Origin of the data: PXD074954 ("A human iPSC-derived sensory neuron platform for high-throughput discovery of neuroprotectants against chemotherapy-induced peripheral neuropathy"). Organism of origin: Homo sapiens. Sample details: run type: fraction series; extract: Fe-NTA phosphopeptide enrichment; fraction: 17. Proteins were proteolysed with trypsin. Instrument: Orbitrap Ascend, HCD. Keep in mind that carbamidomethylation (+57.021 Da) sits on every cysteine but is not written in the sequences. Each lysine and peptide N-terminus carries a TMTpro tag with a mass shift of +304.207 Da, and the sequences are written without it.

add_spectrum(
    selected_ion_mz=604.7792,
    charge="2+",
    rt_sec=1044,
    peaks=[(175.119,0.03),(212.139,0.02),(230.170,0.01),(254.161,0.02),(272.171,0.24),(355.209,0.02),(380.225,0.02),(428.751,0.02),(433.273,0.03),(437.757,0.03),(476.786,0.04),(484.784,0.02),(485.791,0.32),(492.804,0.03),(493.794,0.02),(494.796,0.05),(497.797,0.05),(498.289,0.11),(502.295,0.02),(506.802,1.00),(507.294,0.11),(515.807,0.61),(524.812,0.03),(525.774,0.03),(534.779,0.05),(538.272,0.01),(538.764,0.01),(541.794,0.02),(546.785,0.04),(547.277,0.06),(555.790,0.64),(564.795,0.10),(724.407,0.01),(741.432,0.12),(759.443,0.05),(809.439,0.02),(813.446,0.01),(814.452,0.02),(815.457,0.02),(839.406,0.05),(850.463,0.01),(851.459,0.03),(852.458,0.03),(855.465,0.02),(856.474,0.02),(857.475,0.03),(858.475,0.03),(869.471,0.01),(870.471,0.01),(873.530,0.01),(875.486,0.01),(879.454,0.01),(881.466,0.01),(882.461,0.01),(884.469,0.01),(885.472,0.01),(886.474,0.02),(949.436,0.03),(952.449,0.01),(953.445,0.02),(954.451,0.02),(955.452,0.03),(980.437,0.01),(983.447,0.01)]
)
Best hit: GS[+79.9663]ART[+79.9663]PR
How sure: 0.98
Calculated mass: 1207.5436 Da | Precursor error: +0.2 ppm | Share of listed intensity explained: 22% | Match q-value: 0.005 | Protein match: Isoform LCRMP-1 of Dihydropyrimidinase-related protein 1 (CRMP1, Q14194-2) | Location: 59-65 | Protein's organism: Homo sapiens | Neutral mass: 1207.544 Da | Order taken from the database: G1-T5
Peak labels: {"y1": 175.119, "y2": 272.171, "y2-H2O": 254.161, "y3-H3PO4": 355.209, "b3-H3PO4": 502.295, "b5-H3PO4": 839.406, "prec-H3PO4++": 555.790}